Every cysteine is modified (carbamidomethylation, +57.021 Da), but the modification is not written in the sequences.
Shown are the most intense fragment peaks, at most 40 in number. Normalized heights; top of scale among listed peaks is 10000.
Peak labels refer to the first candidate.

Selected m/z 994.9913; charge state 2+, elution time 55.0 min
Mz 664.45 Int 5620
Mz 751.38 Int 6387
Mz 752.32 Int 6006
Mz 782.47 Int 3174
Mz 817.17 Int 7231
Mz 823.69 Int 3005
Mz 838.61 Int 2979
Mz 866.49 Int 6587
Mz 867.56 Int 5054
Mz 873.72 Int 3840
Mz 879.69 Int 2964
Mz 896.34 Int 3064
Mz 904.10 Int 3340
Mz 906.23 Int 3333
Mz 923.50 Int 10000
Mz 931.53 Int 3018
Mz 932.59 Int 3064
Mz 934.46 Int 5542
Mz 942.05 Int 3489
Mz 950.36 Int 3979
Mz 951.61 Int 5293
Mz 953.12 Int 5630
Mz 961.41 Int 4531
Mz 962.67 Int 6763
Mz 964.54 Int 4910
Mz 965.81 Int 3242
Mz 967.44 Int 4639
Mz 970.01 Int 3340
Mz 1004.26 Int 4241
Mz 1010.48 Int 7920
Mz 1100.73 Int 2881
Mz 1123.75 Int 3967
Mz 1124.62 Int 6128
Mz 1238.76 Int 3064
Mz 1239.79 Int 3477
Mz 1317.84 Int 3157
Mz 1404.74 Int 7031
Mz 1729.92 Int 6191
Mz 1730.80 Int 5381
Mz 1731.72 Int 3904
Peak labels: 664.45 (y6); 751.38 (y7); 923.50 (y9); 1010.48 (y10); 1123.75 (y11); 1317.84 (y13); 1404.74 (y14); 817.17 (y16(2+)); 873.72 (y17(2+)); 866.49 (b9); 1238.76 (b13); 1729.92 (b18); 838.61 (a9); 1730.80 (b18 13C)
Putative peptide: GSVILDSGHLSTASSSDDLK (99%)
Elemental formula: C82H137N23O34
Theoretical neutral mass: 1987.9698 Da
Precursor error: -0.9 ppm
Matched intensity: 42%
Bond coverage: 10 of 19
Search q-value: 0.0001
From protein: Unconventional myosin-XVIIIa (MYO18A, Q92614)
Protein positions: 88-107
Stretches of unproven order: G1-V3, L5-D6, G8-H9, T12-A13, S15-D18, L19-K20

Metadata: Organism(s): Homo sapiens. Conditions of this sample: strain: 38HK (HPV38 E6/E7-transformed keratinocytes); material: nuclear protein extract; extract: tandem affinity purification (IgG then calmodulin). Protease: trypsin. Measured on LTQ Orbitrap Elite (CID). Expect fragment mass errors of up to 0.5 m/z.